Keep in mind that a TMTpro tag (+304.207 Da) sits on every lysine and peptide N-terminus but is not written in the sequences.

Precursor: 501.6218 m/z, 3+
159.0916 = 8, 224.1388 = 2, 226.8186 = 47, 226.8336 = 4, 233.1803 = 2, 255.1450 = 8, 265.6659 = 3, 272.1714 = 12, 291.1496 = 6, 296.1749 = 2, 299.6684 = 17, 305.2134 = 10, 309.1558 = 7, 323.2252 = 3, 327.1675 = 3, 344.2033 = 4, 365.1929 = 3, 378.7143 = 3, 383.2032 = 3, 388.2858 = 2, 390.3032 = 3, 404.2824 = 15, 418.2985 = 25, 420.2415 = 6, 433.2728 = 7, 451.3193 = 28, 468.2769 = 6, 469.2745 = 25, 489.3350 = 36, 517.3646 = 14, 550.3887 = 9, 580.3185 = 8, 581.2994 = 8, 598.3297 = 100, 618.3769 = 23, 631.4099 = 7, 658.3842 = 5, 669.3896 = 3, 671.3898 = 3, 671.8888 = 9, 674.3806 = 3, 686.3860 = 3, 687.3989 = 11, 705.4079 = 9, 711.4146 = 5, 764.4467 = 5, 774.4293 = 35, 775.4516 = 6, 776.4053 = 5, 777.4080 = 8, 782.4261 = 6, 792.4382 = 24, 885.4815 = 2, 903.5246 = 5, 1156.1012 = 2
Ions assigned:
y2 +PR	272.1714
y5 +PTQ	598.3297
y5++	299.6684
y6 +L	711.4146
y8 +SS	885.4815
b1 +L	418.2985
b2 +A	489.3350
b3 +E	618.3769
b4 +S	705.4079
b5 +S	792.4382
y2-NH3	255.1450
y3-NH3	383.2032
y5-H2O	580.3185
y5-NH3	581.2994
b4-H2O	687.3989
b5-H2O	774.4293
a1	390.3032
a5	764.4467
internal PTQ-H2O	309.1558
internal PTQ	327.1675
cleaved tag	305.2134
Peptide: LAESSLPTQPR (high, 99%)
Modifications: only the fixed ones
Theoretical neutral mass: 1501.8425 Da
Precursor mass error: +0.7 ppm
Share of listed intensity explained: 57%
Bonds covered: 7 of 10
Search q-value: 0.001
From protein: Soluble lytic murein transglycosylase (Bd2711, Q6MJQ8)
Location: 435-445
Species: Bdellovibrio bacteriovorus
Observed mass: 1501.844 Da
Residues the ladder does not order: P7-Q9, P10-R11

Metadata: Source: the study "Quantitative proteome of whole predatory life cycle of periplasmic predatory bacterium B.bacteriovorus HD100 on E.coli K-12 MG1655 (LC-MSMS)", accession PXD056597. Taxon: Bdellovibrio bacteriovorus HD100. Experimental condition: strain: HD100 and K-12 MG1655; material: cell pellet; genotype: wild type; medium: Ca/HEPES buffer. Protein cleavage by trypsin. Mass spectrometer: Orbitrap Fusion Lumos.